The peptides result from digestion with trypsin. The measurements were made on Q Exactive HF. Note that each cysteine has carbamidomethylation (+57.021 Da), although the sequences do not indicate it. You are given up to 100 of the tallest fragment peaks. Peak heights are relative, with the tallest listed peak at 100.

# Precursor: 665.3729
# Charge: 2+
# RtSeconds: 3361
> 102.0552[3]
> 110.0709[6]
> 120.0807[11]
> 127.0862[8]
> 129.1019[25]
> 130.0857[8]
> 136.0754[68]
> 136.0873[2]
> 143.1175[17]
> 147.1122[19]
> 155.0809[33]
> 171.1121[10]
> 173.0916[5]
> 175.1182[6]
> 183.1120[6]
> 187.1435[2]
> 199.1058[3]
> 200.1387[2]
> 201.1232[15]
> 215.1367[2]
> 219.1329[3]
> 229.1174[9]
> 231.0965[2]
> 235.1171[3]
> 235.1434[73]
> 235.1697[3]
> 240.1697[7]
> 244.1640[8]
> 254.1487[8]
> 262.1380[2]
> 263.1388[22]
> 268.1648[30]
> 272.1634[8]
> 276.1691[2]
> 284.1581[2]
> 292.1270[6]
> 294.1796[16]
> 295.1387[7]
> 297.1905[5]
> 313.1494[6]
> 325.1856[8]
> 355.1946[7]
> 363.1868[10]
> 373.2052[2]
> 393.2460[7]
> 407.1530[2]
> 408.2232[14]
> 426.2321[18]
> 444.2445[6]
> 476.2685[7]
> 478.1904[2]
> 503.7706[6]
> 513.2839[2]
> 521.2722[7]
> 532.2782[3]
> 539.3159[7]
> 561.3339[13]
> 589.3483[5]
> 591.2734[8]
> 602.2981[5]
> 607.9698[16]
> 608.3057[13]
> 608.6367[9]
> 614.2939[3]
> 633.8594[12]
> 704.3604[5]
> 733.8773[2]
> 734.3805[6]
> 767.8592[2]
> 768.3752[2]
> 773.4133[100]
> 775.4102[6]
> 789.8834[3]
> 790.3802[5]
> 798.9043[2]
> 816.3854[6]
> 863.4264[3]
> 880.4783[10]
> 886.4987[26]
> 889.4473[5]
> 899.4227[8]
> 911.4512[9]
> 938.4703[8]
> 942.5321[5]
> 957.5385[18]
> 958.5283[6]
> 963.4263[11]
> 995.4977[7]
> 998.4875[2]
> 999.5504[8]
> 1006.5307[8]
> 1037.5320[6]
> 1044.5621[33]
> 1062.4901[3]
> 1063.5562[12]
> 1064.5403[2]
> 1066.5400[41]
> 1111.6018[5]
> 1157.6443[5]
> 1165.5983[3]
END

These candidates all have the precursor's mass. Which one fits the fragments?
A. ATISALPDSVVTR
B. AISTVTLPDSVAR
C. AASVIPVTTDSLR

Candidate A, ATISALPDSVVTR. How many b and y ions match? 11 for A, 4 for B and 2 for C.

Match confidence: 99%
Peaks accounted for: 155.08: b(2)-H2O, 173.09: b(2), 175.12: y(1), 268.16: b(3)-H2O, 276.17: y(2), 355.19: b(4)-H2O, 373.21: b(4), 426.23: b(5)-H2O, 444.24: b(5), 539.32: b(6)-H2O, 561.33: y(5), 773.41: y(7), 886.50: y(8), 957.54: y(9), 1044.56: y(10), 1157.64: y(11)